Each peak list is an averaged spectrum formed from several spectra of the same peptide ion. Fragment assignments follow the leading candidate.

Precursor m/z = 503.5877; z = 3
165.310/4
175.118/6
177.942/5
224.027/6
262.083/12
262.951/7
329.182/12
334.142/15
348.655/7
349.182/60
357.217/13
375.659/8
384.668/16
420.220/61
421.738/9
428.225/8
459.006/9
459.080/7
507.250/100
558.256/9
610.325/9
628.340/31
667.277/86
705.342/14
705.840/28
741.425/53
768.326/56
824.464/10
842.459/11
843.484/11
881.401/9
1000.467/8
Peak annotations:
y1 +R: 175.118
y3 +SS: 349.182
y4 +A: 420.220
y5 +S: 507.250
y6 +C[Carbamidomethyl]: 667.277
y6++: 334.142
y7 +T: 768.326
y7++: 384.668
y8 +I: 881.401
y13++: 705.342
b4: 428.225
b6 +VT: 628.340
b7 +I: 741.425
b8 +T: 842.459
b8++: 421.738
y7-H2O++: 375.659
b6-H2O: 610.325
b8-H2O: 824.464
int(TC[Carbamidomethyl]): 262.083
int(RVT): 357.217
Possible peptides:
* VGDRVTITC[Carbamidomethyl]SASSR 99%
Modified residues: carbamidomethylation on C9
Chemical formula: C59H105N21O23S
Order not fixed by the main ion series: G2-R4, V5-T6

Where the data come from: Which fragmentation method? HCD.